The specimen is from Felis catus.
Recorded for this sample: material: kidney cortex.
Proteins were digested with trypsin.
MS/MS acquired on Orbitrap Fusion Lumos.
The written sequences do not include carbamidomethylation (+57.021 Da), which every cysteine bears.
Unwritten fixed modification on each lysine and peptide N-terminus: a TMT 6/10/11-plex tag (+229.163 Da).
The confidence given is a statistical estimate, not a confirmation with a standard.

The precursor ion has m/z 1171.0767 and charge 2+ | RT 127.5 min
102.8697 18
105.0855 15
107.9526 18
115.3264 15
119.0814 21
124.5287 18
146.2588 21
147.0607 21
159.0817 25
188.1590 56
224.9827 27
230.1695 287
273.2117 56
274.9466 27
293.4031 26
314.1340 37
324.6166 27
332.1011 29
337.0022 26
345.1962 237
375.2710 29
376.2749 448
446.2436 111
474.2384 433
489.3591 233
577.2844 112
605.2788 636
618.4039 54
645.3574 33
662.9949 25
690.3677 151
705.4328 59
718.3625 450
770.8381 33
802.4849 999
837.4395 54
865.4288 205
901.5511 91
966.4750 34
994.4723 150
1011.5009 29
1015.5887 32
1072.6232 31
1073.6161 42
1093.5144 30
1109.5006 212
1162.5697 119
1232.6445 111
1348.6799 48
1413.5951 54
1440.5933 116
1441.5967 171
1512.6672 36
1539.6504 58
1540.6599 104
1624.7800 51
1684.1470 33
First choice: DEMIFEDCGNVPSEIK
ID confidence: confident
Mods: only the fixed ones
Monoisotopic mass: 2340.1383 Da
Mass error: +0.2 ppm
Bonds covered: 15 of 15
Neutral mass: 2340.139 Da
Order not shown by the fragments: none
Explained peaks: 802.4849 (y5); 605.2788 (b3); 718.3625 (b4); 376.2749 (y1); 474.2384 (b2); 230.1695 (cleaved tag); 345.1962 (b1); 489.3591 (y2); 1109.5006 (b7); 865.4288 (b5); 1441.5967 (b10 isotope); 690.3677 (a4); 994.4723 (b6); 1162.5697 (precursor-NH3++); 1440.5933 (b10); 577.2844 (a3); 1232.6445 (y9); 446.2436 (a2); 1540.6599 (b11 isotope); 901.5511 (y6); 705.4328 (y4); 1539.6504 (b11); 618.4039 (y3); 837.4395 (a5); 314.1340 (int(PSE)); 966.4750 (a6); 1015.5887 (y7); 1072.6232 (y8); 332.1011 (int(CGN))